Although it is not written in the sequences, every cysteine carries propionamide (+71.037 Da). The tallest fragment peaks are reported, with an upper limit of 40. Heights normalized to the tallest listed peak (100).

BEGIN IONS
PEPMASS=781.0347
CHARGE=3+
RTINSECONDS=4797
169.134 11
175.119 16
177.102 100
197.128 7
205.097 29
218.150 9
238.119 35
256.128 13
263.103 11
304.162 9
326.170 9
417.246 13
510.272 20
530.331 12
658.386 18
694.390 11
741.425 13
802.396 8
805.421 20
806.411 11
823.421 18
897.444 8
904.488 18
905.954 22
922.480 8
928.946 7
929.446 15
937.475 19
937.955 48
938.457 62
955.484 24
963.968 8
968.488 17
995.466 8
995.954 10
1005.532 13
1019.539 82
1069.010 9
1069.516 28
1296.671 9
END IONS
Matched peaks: 175.119 y1 +R, 304.162 y2 +E, 417.246 y3 +L, 530.331 y4 +L, 658.386 y5 +Q, 805.421 y6 +M(+15.99), 968.488 y7 +Y, 1296.671 y10 +NLT, 937.955 y15^2, 995.466 y16^2 +D, 1069.010 y17^2 +F, 205.097 b2 +GF, 741.425 y6-64, 904.488 y7-64, 1005.532 y8-64, 905.954 y15-64^2, 928.946 y15-18^2, 929.446 y15-17^2, 177.102 a2, 263.103 int. FD, 938.457 y15^2+i
Possible sequences: {"GFFDPNTHENLTYM(+15.99)QLLER": 0.99}
Mods: oxidation on M14
Molecular formula: C104H153N27O33S
Precursor mass error: -0.9 ppm
Organism: Bos taurus
Order not fixed by the main ion series: G1-F2, P5-E9, N10-T12

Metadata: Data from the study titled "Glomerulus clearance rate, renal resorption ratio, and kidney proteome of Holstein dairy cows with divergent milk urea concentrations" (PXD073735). This sample is of Bos taurus origin. Experimental condition: strain: German Holstein; material: kidney cortex and medulla; medium: total mixed ration, 15% crude protein. Proteolytic enzyme: trypsin. Spectra were acquired on Q Exactive HF.